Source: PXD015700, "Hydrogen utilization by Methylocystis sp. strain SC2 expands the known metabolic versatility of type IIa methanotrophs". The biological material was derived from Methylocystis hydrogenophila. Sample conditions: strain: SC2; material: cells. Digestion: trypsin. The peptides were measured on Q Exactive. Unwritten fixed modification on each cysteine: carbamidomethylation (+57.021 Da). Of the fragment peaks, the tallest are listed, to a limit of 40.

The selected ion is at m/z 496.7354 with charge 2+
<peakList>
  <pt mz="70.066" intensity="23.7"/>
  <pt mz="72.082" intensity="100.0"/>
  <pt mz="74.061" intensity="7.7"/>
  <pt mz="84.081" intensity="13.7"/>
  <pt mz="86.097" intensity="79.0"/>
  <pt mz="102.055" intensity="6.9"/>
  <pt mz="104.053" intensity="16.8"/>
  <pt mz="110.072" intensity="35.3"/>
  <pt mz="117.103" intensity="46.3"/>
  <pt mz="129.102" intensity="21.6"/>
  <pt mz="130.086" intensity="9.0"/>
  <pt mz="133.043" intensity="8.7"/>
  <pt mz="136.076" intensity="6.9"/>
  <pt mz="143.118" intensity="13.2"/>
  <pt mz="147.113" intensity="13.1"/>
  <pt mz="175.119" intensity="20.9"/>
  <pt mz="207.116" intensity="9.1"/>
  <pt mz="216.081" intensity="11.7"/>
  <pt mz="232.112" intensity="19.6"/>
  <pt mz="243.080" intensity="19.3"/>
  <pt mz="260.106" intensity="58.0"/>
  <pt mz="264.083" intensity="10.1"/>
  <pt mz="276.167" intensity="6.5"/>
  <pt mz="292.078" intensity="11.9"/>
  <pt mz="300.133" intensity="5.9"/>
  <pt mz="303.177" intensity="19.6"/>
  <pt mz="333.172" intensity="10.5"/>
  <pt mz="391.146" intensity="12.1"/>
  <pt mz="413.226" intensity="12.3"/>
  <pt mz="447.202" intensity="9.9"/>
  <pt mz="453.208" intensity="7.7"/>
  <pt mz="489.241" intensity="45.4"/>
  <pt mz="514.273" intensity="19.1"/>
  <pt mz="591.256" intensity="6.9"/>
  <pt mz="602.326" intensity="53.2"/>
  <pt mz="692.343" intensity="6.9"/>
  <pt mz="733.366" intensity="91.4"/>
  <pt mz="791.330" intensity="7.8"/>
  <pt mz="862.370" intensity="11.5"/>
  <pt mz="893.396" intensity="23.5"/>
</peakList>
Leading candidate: VCMLGEQR
Estimated confidence: 99%
Modifications: only the fixed ones
Molecular formula: C39H69N13O13S2
Explained intensity: 64%
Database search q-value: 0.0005
Order not fixed by the main ion series: G5-E6
Fragment assignments: Imm-V 72.08, Imm-L/I 86.10, Imm-E 102.06, Imm-M 104.05, Imm-C(cam) 133.04, y1 175.12, a2 232.11, b2 260.11, internal CM-CO 264.08, internal CM 292.08, y2 303.18, b3 391.15, y7^2+ 447.20, y4 489.24, y5 602.33, y6 733.37, y7 893.40